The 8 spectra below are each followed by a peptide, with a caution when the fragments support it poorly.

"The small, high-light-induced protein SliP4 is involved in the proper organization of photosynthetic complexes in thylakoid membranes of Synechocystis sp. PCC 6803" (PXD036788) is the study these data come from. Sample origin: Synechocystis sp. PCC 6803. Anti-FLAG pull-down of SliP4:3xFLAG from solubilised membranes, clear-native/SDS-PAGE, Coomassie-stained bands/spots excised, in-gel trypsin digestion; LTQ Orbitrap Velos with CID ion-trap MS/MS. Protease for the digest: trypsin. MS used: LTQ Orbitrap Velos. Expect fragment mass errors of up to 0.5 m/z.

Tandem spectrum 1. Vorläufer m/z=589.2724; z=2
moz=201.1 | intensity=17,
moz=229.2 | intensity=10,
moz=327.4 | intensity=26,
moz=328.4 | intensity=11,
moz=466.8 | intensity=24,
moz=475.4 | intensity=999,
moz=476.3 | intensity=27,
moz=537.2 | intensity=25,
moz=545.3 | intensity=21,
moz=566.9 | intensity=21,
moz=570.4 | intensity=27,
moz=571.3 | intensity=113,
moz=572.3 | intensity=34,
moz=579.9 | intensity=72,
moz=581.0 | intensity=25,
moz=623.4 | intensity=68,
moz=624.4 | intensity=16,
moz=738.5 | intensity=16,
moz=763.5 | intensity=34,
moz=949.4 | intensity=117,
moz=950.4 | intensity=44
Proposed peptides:
- EVPNDPEYSK - 0.80
Identified fragments:
- y5, 623.4
- y8 +PND, 949.4
- y8++, 475.4
- b2 +EV, 229.2
- b5-H2O, 537.2
- b7-H2O, 763.5
- a2, 201.1
- y8 13C, 950.4

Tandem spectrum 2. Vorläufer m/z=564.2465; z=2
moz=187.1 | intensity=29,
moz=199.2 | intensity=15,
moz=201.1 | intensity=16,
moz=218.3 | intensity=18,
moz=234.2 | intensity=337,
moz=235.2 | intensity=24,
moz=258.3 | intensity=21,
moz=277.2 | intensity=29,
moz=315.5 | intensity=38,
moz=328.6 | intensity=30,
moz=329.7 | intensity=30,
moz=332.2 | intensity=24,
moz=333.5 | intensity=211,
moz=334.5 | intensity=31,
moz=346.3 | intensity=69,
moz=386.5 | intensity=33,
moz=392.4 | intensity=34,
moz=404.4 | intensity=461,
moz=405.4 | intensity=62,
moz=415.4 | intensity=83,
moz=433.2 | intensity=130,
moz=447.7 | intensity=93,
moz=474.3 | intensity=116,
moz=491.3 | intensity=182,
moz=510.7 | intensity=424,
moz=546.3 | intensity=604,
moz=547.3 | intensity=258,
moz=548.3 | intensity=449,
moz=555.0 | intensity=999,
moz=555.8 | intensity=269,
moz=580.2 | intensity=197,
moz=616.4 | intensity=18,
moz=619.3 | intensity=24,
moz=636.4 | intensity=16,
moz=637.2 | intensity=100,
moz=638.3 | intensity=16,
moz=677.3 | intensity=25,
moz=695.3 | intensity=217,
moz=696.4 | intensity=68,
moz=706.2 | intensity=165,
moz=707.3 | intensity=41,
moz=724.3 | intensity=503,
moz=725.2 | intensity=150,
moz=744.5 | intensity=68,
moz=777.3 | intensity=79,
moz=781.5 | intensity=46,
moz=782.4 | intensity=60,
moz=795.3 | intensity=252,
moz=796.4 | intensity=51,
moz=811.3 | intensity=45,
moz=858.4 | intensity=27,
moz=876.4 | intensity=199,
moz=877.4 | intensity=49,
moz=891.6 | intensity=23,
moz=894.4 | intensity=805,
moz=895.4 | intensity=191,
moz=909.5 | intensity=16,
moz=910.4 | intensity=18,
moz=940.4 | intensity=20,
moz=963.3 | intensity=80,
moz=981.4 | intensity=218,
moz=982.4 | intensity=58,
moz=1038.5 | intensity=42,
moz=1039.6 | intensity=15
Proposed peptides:
- ETDSFGSAVSGA - 0.99
Modifications: none; Molecular formula: C46H70N12O21; Calculated mass: 1126.4778 Da; Precursor error: +0.5 ppm; From protein: Putative ammonium transporter sll0108 (sll0108, P54147); Protein positions: 492-503; Taxon: Synechocystis sp.; Order not shown by the fragments: E1-D3
Identified fragments:
- y3 +SGA, 234.2
- y5 +AV, 404.4
- y6 +S, 491.3
- y7 +G, 548.3
- y8 +F, 695.3
- y9 +S, 782.4
- b3 +ETD, 346.3
- b4 +S, 433.2
- b5 +F, 580.2
- b6 +G, 637.2
- b7 +S, 724.3
- b8 +A, 795.3
- b9 +V, 894.4
- b10 +S, 981.4
- b11 +G, 1038.5
- y8-H2O, 677.3
- b6-H2O, 619.3
- b7-H2O, 706.2
- b8-H2O, 777.3
- b9-H2O, 876.4
- b10-H2O, 963.3
- p-H2O++, 555.0
- y5 13C, 405.4
- b6 13C, 638.3
- b7-H2O 13C, 707.3
- b7 13C, 725.2
- b8 13C, 796.4
- b9 13C, 895.4
- b10 13C, 982.4
- b11 13C, 1039.6

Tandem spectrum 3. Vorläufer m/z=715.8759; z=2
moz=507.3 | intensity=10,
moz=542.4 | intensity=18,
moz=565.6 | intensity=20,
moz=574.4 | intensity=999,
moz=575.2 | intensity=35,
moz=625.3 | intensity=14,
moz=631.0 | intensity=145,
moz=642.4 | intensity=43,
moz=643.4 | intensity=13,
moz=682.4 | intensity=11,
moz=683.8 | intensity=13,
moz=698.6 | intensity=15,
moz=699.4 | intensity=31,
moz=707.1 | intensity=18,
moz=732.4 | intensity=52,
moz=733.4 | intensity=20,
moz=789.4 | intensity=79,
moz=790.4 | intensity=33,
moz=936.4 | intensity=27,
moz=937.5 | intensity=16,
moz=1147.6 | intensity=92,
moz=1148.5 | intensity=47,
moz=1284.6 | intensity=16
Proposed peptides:
- GLLPNFGPGAM(ox)NVK - 0.85
- GLLPNFGP(ox)GAMNVK - 0.15
These differ only in where the modification sits.
Modifications: oxidation on M11; Molecular formula: C64H103N17O18S; Calculated mass: 1429.7388 Da; Precursor error: -1.1 ppm; From protein: NAD(P)H-quinone oxidoreductase chain 5 (ndhF, Q55429); Protein positions: 474-487; Taxon: Synechocystis sp.; Order not shown by the fragments: G1-L2, P4-N5, P8-A10, M11-K14
Identified fragments, assuming the first:
- y4, 507.3
- y7 +PGA, 732.4
- y8 +G, 789.4
- y9 +F, 936.4
- y11 +PN, 1147.6
- y11++, 574.4
- y12++ +L, 631.0
- b6, 642.4
- b7 +G, 699.4
- b6-NH3, 625.3
- b7-NH3, 682.4
- b6 13C, 643.4
- y7 13C, 733.4
- y8 13C, 790.4
- y9 13C, 937.5
- y11 13C, 1148.5

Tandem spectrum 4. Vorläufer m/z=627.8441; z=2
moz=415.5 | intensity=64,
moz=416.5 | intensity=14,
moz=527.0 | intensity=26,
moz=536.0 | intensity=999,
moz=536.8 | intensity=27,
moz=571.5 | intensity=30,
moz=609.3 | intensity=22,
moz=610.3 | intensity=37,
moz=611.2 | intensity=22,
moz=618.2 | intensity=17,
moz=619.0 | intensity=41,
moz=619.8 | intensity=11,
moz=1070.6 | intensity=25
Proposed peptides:
- IAPDNQSLAVAR - 0.75
Identified fragments:
- y10, 1070.6
- y10++, 536.0
- y11++ +A, 571.5
- y10-H2O++, 527.0
- p-H2O++, 619.0

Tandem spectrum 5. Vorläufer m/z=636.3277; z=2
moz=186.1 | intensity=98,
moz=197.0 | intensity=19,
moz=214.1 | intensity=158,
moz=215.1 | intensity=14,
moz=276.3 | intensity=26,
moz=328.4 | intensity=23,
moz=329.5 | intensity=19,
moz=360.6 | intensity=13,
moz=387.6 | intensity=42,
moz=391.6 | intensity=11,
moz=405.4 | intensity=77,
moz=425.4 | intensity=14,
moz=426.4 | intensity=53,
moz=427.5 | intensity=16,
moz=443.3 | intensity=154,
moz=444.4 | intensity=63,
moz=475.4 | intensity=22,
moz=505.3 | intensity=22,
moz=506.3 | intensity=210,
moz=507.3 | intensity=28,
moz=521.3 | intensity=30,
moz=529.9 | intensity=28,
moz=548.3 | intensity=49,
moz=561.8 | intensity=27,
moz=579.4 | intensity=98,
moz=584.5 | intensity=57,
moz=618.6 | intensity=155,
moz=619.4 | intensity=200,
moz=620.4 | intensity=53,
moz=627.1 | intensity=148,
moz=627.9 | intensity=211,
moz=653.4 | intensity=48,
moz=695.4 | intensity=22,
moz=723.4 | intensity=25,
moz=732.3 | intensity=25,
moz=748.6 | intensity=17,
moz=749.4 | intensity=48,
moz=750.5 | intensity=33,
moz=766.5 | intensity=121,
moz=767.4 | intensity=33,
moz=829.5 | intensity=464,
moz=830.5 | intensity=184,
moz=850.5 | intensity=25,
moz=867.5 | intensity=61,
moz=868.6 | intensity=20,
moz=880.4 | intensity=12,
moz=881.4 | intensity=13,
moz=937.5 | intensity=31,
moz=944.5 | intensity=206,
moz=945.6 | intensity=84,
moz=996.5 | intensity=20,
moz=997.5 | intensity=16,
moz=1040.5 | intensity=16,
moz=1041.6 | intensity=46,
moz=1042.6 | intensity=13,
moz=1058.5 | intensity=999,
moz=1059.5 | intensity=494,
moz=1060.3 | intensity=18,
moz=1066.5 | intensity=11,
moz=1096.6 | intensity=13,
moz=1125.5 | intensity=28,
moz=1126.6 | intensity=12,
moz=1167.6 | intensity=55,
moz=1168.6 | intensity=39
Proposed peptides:
- NVNDPILTEEK - 0.99
Modifications: none; Molecular formula: C54H90N14O21; Calculated mass: 1270.6405 Da; Precursor error: +0.3 ppm; From protein: Nitrate transport protein NrtD (nrtD, P73449); Protein positions: 5-15; Taxon: Synechocystis sp.; Order not shown by the fragments: none
Identified fragments:
- y2 +EK, 276.3
- y3 +E, 405.4
- y4 +T, 506.3
- y5 +L, 619.4
- y6 +I, 732.3
- y7 +P, 829.5
- y8 +D, 944.5
- y9 +N, 1058.5
- y9++, 529.9
- y10++ +V, 579.4
- b2 +NV, 214.1
- b4 +ND, 443.3
- b6 +PI, 653.4
- b7 +L, 766.5
- b8 +T, 867.5
- b9 +E, 996.5
- b10 +E, 1125.5
- y9-NH3, 1041.6
- b7-NH3, 749.4
- b8-NH3, 850.5
- a2, 186.1
- p-H2O++, 627.1
- b4 13C, 444.4
- y4 13C, 507.3
- y5 13C, 620.4
- b7 13C, 767.4
- y7 13C, 830.5
- b8 13C, 868.6
- y8 13C, 945.6
- b9 13C, 997.5
- y9-NH3 13C, 1042.6
- y9 13C, 1059.5
- b10 13C, 1126.6

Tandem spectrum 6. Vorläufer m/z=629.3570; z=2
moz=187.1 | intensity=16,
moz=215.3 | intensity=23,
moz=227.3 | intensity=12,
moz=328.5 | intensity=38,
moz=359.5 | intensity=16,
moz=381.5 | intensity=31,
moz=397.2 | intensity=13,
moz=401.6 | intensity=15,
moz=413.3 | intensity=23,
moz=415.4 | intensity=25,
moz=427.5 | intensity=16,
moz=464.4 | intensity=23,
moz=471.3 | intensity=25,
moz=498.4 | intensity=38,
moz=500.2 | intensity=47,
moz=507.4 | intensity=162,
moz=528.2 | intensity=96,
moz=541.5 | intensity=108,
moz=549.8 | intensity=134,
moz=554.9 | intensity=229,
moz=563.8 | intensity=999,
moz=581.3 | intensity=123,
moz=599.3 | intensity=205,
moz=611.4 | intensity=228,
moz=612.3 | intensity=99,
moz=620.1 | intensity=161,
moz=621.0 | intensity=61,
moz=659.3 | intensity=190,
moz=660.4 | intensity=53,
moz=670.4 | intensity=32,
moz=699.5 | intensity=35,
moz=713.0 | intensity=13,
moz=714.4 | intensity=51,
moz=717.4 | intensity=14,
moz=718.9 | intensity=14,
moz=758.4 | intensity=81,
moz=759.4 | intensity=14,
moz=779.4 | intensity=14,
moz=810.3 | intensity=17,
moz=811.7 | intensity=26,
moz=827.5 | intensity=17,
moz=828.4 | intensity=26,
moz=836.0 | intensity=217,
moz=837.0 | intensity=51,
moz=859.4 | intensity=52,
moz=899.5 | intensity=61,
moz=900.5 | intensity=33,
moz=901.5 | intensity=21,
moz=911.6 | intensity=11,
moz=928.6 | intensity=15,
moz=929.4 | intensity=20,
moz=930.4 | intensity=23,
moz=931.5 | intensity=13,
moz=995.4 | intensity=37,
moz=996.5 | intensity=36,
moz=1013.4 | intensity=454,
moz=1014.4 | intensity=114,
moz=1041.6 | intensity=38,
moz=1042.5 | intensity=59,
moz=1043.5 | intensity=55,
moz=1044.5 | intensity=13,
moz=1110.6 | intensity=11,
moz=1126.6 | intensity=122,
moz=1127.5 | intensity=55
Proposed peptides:
- ILTATVDNANIL - 0.99
Modifications: none; Molecular formula: C55H96N14O19; Calculated mass: 1256.6976 Da; Precursor error: +1.5 ppm; From protein: Keratin, type I cytoskeletal 17 (KRT17, Q04695); Protein positions: 145-156; Taxon: Homo sapiens; Order not shown by the fragments: I1-T3
Identified fragments:
- y6, 659.3
- y7 +V, 758.4
- y8 +T, 859.4
- y9 +A, 930.4
- b5, 500.2
- b6 +V, 599.3
- b7 +D, 714.4
- b8 +N, 828.4
- b9 +A, 899.5
- b10 +N, 1013.4
- b11 +I, 1126.6
- b6-H2O, 581.3
- p-H2O++, 620.1
- y6 13C, 660.4
- y7 13C, 759.4
- b9 13C, 900.5
- y9 13C, 931.5
- b10 13C, 1014.4

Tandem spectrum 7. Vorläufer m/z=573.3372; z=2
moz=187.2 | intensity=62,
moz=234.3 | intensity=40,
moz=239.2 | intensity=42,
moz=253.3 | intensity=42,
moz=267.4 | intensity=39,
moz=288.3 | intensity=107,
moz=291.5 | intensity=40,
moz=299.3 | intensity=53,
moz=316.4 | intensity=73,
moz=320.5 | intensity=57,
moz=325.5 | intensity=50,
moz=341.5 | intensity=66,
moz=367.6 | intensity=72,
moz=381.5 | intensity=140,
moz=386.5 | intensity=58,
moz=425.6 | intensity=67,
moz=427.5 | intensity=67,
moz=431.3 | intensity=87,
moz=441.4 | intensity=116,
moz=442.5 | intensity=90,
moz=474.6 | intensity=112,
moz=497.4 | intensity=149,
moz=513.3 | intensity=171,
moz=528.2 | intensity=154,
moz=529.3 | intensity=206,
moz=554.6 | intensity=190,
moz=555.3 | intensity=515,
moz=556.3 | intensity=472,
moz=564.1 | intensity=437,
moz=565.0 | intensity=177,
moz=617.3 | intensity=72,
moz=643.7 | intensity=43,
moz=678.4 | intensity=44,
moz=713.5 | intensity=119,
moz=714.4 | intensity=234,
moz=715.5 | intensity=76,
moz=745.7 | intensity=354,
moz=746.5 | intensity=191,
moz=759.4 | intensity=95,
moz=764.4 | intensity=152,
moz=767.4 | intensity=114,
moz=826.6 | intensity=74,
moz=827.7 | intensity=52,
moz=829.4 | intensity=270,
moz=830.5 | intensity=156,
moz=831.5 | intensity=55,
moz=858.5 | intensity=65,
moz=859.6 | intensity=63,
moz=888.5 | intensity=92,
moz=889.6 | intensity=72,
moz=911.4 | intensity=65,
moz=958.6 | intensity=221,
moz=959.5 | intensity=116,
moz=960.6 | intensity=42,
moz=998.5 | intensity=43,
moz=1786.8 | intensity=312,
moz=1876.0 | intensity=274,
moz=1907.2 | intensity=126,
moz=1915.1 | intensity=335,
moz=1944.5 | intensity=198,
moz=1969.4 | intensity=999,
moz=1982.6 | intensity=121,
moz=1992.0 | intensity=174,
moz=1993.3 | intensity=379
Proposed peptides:
- ALRTSSELIR - 0.40
Identified fragments:
- y2 +IR, 288.3
- y5 +SEL, 617.3
- b3 +ALR, 341.5
- b5 +TS, 529.3
- b7 +SE, 745.7
- b8 +L, 858.5
- y4-NH3, 513.3
- p-H2O++, 564.1
- b7 13C, 746.5

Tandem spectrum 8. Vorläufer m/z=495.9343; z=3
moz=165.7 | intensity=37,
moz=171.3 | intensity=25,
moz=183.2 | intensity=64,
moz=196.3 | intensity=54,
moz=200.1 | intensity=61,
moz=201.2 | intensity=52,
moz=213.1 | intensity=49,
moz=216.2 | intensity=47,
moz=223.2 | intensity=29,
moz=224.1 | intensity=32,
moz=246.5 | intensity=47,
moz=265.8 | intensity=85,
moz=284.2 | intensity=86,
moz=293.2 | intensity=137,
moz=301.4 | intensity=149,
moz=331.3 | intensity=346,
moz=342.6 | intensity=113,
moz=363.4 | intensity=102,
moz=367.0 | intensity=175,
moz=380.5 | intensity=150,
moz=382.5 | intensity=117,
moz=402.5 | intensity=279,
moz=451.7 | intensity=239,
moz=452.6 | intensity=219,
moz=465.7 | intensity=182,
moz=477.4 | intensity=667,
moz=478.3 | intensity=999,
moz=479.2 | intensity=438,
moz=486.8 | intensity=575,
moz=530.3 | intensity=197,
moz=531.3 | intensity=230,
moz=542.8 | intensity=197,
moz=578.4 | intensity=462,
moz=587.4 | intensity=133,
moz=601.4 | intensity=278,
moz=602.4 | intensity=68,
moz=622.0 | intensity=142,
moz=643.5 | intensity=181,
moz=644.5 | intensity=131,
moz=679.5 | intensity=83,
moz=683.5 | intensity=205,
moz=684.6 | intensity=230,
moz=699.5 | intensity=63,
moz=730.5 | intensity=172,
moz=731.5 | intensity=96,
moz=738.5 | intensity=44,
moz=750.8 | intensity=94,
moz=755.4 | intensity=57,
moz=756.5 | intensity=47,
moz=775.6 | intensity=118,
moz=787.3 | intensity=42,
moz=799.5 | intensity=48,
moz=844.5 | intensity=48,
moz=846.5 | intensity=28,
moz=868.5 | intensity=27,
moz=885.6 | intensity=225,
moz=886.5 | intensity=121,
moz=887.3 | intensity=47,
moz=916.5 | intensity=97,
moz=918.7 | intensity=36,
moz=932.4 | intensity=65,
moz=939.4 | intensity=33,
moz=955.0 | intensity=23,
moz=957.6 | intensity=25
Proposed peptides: no reliable match